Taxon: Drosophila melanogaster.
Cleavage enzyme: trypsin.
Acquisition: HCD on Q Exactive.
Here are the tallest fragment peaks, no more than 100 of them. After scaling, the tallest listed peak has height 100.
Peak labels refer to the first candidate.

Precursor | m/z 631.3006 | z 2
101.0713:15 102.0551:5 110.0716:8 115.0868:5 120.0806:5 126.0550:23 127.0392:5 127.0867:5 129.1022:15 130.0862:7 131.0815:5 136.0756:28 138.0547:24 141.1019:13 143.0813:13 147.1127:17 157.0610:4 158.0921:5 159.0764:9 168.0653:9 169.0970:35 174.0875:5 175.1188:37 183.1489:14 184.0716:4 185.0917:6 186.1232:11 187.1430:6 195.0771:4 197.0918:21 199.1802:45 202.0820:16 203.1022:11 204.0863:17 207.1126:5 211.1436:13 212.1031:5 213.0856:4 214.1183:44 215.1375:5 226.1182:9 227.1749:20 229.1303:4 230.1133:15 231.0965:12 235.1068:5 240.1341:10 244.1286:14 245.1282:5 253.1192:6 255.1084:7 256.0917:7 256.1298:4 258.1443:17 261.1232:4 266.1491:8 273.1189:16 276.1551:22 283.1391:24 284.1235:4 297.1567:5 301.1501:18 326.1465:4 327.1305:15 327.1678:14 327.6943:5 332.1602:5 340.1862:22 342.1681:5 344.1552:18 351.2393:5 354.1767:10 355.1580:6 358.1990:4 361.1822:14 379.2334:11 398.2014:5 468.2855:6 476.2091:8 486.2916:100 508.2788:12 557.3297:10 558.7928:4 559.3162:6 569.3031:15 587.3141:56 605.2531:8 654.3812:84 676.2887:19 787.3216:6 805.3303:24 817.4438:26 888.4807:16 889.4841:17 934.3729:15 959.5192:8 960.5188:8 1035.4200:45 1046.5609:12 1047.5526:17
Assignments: 175.12 y1, 361.18 y3, 476.21 y4, 605.25 y5, 676.29 y6, 805.33 y7, 934.37 y8, 1035.42 y9, 227.17 b2, 158.09 y1-NH3, 273.12 y2-NH3, 344.16 y3-NH3, 787.32 y7-H2O, 199.18 a2, 102.06 imm. E
Candidate: LLTEEAEDADR
Match confidence: firm
Elemental formula: C51H84N14O23
Theoretical neutral mass: 1260.5834 Da
Mass error: +2.6 ppm
Share of listed intensity explained: 20%
From protein: Probable ATP-dependent RNA helicase DDX55 homolog (CG9630, Q9VHU1)
Taxon: Drosophila melanogaster
Measured neutral mass: 1260.587 Da
Order not fixed by the main ion series: A9-D10